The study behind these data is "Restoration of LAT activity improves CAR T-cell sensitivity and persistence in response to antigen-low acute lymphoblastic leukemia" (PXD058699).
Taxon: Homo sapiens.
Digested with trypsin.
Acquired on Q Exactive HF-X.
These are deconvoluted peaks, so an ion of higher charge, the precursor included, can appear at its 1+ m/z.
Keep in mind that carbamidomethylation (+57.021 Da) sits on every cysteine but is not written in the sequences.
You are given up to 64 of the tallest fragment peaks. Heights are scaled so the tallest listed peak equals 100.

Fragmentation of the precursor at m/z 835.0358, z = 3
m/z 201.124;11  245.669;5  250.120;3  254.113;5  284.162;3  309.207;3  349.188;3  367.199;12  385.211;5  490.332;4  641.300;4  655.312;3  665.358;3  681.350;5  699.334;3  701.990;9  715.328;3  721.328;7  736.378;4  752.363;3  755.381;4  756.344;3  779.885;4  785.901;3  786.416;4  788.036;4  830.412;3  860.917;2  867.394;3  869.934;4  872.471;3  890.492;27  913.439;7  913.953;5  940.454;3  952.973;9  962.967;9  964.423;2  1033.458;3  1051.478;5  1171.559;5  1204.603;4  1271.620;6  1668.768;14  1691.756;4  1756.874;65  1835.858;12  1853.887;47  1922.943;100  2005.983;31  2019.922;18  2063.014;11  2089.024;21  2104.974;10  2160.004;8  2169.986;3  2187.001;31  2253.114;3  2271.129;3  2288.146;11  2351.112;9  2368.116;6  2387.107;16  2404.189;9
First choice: LSTT(ph)PS(ph)PTSSLHEDGVEDFR(+6)R(+6) - likely; LST(ph)TPS(ph)PTSSLHEDGVEDFR(+6)R(+6) - unlikely
Source protein: TOX high mobility group box family member 4 (TOX4, O94842) | Taxon: Homo sapiens
Peak annotations (best match): 490.332 [y3] | 245.669 [y3++] | 890.492 [y7] | 1271.620 [y10] | 736.378 [y12++] | 779.885 [y13++] | 830.412 [y14++] | 1756.874 [y15] | 201.124 [b2] | 869.934 [y15-H2O++] | 1922.943 [y17-H3PO4] | 284.162 [b3-H2O] | 385.211 [b4-H3PO4]